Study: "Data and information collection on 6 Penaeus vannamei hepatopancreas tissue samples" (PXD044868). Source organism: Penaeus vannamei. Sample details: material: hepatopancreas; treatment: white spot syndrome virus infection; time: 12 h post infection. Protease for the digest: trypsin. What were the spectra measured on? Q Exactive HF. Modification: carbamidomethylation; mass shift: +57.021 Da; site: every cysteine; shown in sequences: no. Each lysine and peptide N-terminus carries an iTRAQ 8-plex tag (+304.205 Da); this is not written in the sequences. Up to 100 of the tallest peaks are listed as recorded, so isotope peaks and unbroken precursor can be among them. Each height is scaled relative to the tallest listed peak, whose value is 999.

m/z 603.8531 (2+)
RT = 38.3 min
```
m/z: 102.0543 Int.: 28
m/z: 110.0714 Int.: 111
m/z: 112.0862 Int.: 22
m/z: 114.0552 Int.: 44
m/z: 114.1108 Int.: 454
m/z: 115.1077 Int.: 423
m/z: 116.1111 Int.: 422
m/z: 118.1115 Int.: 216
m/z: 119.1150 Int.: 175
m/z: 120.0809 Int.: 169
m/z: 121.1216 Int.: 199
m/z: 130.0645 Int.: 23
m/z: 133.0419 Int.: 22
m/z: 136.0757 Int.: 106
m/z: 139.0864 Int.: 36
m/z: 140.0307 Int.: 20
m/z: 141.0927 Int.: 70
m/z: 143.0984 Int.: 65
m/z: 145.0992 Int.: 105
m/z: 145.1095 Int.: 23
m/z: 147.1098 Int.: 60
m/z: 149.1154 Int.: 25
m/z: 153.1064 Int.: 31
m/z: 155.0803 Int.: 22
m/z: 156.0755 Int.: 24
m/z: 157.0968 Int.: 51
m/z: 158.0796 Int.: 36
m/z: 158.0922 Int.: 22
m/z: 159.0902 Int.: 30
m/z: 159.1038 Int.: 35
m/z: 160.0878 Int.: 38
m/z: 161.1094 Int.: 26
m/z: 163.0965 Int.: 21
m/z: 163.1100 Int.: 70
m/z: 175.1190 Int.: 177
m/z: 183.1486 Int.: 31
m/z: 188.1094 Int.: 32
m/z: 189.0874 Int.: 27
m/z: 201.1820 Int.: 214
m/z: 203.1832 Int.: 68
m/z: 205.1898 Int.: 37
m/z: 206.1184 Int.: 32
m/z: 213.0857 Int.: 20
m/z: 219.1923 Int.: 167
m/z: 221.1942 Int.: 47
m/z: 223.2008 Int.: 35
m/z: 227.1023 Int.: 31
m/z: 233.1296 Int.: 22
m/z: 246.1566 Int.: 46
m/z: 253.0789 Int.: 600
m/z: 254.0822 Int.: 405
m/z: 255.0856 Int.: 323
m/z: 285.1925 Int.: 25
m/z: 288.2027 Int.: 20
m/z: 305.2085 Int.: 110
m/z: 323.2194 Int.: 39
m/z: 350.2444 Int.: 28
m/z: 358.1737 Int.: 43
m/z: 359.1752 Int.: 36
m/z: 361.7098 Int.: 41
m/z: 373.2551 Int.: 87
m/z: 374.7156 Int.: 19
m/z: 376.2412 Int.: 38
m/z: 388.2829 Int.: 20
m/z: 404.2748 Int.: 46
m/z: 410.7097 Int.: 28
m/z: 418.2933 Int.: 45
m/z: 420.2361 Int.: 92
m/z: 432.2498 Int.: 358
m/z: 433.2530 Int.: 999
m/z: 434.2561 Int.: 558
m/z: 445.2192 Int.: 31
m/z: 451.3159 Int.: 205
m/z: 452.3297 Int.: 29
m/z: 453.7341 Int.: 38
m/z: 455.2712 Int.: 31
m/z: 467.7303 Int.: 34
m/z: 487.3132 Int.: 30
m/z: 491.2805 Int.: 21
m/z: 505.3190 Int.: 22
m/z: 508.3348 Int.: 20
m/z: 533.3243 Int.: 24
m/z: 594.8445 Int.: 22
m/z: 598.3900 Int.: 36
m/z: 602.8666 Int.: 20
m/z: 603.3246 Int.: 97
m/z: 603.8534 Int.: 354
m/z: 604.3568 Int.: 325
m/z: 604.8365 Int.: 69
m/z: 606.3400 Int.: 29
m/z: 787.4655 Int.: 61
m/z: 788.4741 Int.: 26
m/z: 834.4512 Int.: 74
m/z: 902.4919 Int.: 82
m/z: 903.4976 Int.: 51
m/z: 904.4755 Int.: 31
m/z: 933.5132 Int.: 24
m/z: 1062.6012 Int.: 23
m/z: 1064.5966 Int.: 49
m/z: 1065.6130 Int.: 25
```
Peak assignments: y1 at 175.1190, y3 at 373.2551, y7 at 787.4655, b1 at 420.2361, b3 at 606.3400, b5 at 834.4512, b6 at 933.5132, y1-NH3 at 158.0922, p-H2O 2+ at 594.8445, p 2+ at 603.8534, immonium R-NH3 at 112.0862, tag reporter at 114.1108, tag reporter at 115.1077, tag reporter at 116.1111, tag reporter at 118.1115, tag reporter at 119.1150, tag reporter at 121.1216, p 2+ isotope at 604.3568, y7 isotope at 788.4741
Rank 1: DSVLDVVR - 0.25
Neutral mass: 1205.692 Da